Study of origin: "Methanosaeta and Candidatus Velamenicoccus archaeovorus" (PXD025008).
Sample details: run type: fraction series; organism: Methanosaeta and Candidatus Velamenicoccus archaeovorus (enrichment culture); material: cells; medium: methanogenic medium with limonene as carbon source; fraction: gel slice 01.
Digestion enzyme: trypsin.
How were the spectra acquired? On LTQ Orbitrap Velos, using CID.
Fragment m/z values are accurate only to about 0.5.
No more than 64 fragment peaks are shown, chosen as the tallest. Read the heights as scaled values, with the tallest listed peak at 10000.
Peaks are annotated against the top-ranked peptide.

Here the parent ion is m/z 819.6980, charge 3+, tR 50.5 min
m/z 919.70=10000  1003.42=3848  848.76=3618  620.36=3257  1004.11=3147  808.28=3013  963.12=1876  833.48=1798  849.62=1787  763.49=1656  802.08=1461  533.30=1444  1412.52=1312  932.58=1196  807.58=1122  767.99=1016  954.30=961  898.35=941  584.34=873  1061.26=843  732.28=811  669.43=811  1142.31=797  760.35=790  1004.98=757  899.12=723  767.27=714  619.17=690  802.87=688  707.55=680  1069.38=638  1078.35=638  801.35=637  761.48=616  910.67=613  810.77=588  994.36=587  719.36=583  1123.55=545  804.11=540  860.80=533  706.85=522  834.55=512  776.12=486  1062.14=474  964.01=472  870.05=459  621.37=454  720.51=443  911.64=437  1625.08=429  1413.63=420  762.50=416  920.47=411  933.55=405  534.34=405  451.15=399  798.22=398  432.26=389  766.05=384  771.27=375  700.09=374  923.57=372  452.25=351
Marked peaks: 432.26: y3, 533.30: y4, 620.36: y5, 719.36: y6, 833.48: y7, 932.58: y8, 619.17: b5, 994.36: b8, 1123.55: b9, 1412.52: b12, 706.85: b12++, 763.49: b13++, 870.05: b15++, 919.70: b16++, 963.12: b17++, 732.28: b6 or y13++, 534.34: y4 13C, 621.37: y5 13C, 834.55: y7 13C, 933.55: y8 13C, 1413.63: b12 13C
Candidates, best first:
1. INEDM[Oxidation]LM[Oxidation]DESSDIVNVSTEQR | 99%
Modified residues: oxidation on M5 and oxidation on M7
Elemental formula: C97H161N27O43S2
Monoisotopic mass: 2456.0683 Da
Share of listed intensity explained: 43%
Backbone bonds with an ion: 10 of 20
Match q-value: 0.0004